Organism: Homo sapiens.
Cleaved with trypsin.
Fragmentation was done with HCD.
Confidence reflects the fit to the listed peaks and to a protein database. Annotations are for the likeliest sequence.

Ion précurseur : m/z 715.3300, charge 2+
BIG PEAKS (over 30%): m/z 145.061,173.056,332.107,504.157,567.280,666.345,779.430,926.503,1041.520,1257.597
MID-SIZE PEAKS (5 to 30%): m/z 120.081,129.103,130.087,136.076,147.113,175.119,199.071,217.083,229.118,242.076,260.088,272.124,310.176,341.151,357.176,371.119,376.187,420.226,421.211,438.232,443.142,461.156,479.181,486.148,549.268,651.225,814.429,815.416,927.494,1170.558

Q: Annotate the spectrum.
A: 147.113 -> y1; 310.176 -> y2; 438.232 -> y3; 567.280 -> y4; 666.345 -> y5; 779.430 -> y6; 926.503 -> y7; 1041.520 -> y8; 1170.558 -> y9; 1257.597 -> y10; 173.056 -> b1; 260.088 -> b2; 504.157 -> b4; 651.225 -> b5; 129.103 -> y1-H2O; 130.087 -> y1-NH3; 420.226 -> y3-H2O; 421.211 -> y3-NH3; 549.268 -> y4-H2O; 242.076 -> b2-H2O; 371.119 -> b3-H2O; 486.148 -> b4-H2O; 145.061 -> a1; 199.071 -> internal SE-H2O; 217.083 -> internal SE; 229.118 -> internal VE; 332.107 -> internal SED; 357.176 -> internal VEQ; 376.187 -> internal DFI; 479.181 -> internal SEDF; 120.081 -> imm. F; 136.076 -> imm. Y

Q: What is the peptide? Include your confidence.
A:
#1 [+43.0058]-ESEDFIVEQYK, secure

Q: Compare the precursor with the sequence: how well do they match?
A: The theoretical m/z is 715.3277, which gives an error of +3.2 ppm.

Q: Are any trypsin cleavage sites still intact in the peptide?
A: The peptide contains none.

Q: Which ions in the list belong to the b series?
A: b1, b2, b4 and b5.

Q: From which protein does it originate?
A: DNA replication licensing factor MCM6 (MCM6, Q14566), residues 589 to 599.